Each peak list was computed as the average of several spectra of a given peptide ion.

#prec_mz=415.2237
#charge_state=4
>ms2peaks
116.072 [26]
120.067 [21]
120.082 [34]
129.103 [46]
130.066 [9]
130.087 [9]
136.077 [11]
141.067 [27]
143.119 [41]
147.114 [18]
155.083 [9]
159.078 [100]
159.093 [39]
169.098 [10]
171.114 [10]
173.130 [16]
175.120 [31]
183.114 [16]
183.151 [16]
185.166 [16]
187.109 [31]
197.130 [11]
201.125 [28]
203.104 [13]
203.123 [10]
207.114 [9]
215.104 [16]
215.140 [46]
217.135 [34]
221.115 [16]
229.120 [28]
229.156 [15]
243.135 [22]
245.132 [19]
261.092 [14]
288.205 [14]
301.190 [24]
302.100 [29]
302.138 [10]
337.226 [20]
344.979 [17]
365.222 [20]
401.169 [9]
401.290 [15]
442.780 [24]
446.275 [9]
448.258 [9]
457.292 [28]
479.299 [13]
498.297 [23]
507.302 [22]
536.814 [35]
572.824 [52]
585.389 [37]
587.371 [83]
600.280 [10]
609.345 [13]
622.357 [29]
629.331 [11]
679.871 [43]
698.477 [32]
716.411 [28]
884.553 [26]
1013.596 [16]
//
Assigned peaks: 147.114 = y1, 301.190 = y3, 457.292 = y4, 585.389 = y5, 698.477 = y6, 884.553 = y7, 442.780 = y7²⁺, 1013.596 = y8, 507.302 = y8²⁺, 572.824 = y9²⁺, 622.357 = y10²⁺, 679.871 = y11²⁺, 229.120 = b2, 129.103 = y1-H2O, 130.087 = y1-NH3, 187.109 = y2-NH3, 498.297 = y8-H2O²⁺, 201.125 = a2, 302.100 = int(DAD), 401.169 = int(DADV), 159.093 = immonium W
Suggested sequence: IDADVMEWLKRPGK [confident]
Modifications: none
Monoisotopic mass: 1656.8658 Da
Share of listed intensity explained: 39%
Bonds covered: 11 of 13
Residues whose order the peaks leave open: I1-D2, P12-G13

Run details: The sample derives from Escherichia coli. The spectra were recorded with HCD fragmentation.